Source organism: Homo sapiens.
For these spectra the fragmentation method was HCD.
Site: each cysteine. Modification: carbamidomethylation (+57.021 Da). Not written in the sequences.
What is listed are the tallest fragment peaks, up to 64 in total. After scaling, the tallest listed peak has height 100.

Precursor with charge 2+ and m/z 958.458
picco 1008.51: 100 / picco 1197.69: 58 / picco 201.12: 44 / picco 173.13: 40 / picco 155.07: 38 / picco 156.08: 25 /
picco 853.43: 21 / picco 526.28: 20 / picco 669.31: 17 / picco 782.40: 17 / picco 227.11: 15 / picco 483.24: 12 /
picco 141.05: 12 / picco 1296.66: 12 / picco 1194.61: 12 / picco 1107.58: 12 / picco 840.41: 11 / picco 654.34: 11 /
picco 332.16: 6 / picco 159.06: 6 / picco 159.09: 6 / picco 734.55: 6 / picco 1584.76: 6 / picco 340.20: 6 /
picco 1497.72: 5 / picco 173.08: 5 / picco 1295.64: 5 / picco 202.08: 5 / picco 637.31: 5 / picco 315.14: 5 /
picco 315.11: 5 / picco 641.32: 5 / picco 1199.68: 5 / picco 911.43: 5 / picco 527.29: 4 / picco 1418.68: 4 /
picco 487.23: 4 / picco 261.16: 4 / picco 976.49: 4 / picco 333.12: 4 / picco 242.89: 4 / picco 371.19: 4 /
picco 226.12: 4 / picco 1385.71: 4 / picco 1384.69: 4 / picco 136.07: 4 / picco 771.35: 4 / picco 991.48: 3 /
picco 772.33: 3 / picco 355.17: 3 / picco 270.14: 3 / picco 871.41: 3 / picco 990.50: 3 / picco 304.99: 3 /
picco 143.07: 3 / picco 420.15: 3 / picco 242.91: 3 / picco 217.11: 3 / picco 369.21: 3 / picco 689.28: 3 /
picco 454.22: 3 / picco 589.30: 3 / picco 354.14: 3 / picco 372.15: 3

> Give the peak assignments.
ion	m/z
y1	156.08
y2	227.11
y3	340.20
y4	526.28
y5	654.34
y6	840.41
y7	911.43
y8	1008.51
y9	1107.58
y10	1194.61
y11	1295.64
y13	1497.72
y14	1584.76
b2	201.12
b3	332.16
y5-NH3	637.31
y8-NH3	991.48
y10-NH3 2+	589.30
a2	173.13
internal-WQ	315.14
internal-PAW	355.17
internal-PAWQ	483.24
internal-PAWQW	669.31
internal-PAWQWL	782.40
imm W	159.09

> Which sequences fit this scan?
  TVMSN[Deamidated]STSVPAWQWLAH (confidence 98%)